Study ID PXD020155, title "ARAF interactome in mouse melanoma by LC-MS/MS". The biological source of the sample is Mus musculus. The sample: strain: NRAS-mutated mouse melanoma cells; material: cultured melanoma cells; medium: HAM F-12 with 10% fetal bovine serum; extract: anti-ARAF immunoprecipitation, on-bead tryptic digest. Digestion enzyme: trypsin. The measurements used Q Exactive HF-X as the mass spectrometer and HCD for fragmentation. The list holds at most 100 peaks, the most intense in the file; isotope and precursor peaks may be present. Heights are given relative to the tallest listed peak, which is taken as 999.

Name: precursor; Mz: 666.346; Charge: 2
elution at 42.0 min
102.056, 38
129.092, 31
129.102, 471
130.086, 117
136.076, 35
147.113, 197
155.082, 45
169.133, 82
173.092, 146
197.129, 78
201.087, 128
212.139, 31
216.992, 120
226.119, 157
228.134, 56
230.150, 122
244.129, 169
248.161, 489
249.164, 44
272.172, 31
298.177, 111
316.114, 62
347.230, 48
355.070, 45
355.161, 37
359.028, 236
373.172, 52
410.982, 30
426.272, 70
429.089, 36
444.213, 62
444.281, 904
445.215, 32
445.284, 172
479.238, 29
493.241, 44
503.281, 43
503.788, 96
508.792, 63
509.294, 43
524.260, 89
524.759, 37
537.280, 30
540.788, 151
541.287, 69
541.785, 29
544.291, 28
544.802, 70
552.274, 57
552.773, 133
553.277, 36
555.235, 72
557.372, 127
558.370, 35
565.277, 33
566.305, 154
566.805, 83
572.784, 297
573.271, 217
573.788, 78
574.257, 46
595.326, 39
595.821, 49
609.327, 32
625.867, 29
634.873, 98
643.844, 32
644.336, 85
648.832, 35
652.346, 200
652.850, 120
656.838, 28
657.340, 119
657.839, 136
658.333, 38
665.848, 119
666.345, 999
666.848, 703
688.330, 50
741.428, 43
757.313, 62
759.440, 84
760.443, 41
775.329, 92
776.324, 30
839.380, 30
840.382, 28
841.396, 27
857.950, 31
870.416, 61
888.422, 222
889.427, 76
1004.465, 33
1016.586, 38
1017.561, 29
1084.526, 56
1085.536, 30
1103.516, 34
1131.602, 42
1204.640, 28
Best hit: AEDKEW[Oxidation]IPVTK (fairly high, 90%)
Mods: oxidation on W6; Elemental formula: C60H94N14O20; Matched intensity: 65%; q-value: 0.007; Organism: Mus musculus; Order taken from the database: A1-E2
Peak annotations: 666.345 = precursor++; 444.281 = y4; 666.848 = precursor++ isotope; 248.161 = y2; 129.102 = y1-H2O; 888.422 = b7; 147.113 = y1; 445.284 = y4 isotope; 244.129 = internal DK; 566.305 = y9++; 173.092 = a2; 657.839 = precursor-NH3++; 201.087 = b2; 557.372 = y5; 230.150 = y2-H2O; 657.340 = precursor-H2O++; 130.086 = y1-NH3; 298.177 = internal PVT; 775.329 = b6; 759.440 = y6; 566.805 = y9++ isotope; 169.133 = internal PV-CO; 197.129 = internal PV; 889.427 = b7 isotope; 555.235 = b5-H2O; 426.272 = y4-H2O; 508.792 = y8++; 316.114 = b3; 757.313 = b6-H2O; 444.213 = b4; 1084.526 = b9; 373.172 = internal EDK; 347.230 = y3; 249.164 = y2 isotope; 493.241 = b8++; 741.428 = y6-H2O; 509.294 = y8++ isotope; 1131.602 = y9; 760.443 = y6 isotope; 102.056 = Imm-E; 1016.586 = y8; 355.161 = internal EDK-H2O; 445.215 = b4 isotope; 1085.536 = b9 isotope